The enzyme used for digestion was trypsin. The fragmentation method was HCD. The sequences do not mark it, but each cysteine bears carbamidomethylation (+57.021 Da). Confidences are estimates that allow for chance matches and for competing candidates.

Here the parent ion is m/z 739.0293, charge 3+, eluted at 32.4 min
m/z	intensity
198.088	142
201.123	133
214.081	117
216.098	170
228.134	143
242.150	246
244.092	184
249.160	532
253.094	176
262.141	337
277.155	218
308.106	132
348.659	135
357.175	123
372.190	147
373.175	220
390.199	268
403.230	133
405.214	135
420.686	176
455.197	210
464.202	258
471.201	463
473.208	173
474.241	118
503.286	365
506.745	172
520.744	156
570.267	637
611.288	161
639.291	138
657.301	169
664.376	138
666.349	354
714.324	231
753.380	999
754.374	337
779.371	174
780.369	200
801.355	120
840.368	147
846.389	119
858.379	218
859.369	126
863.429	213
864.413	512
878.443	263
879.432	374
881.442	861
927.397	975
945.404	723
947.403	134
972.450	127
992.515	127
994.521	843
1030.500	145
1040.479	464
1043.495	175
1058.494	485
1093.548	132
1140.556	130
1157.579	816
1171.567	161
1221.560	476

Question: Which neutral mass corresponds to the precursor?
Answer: The expression (m/z − 1.00728) × 3 evaluates to 2214.066 Da.

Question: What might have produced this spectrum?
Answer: HDFAVSGSGSIYIQSYLQDK (99%)

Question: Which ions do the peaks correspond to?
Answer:
262.141,y2
390.199,y3
503.286,y4
666.349,y5
753.380,y6
881.442,y7
994.521,y8
1157.579,y9
253.094,b2
471.201,b4
570.267,b5
657.301,b6
714.324,b7
801.355,b8
858.379,b9
945.404,b10
473.208,b10(2+)
1058.494,b11
1221.560,b12
611.288,b12(2+)
372.190,y3-18
373.175,y3-17
863.429,y7-18
864.413,y7-17
1140.556,y9-17
1030.500,y19-18(2+)
639.291,b6-18
348.659,b7-18(2+)
840.368,b9-18
420.686,b9-18(2+)
927.397,b10-18
464.202,b10-18(2+)
1040.479,b11-18
520.744,b11-18(2+)
198.088,QS-18 internal
201.123,SI internal
216.098,QS internal
242.150,IQ internal
244.092,QD internal
249.160,IY-28 internal
277.155,IY internal
357.175,LQD internal
405.214,YIQ internal

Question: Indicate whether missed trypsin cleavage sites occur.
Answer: None present.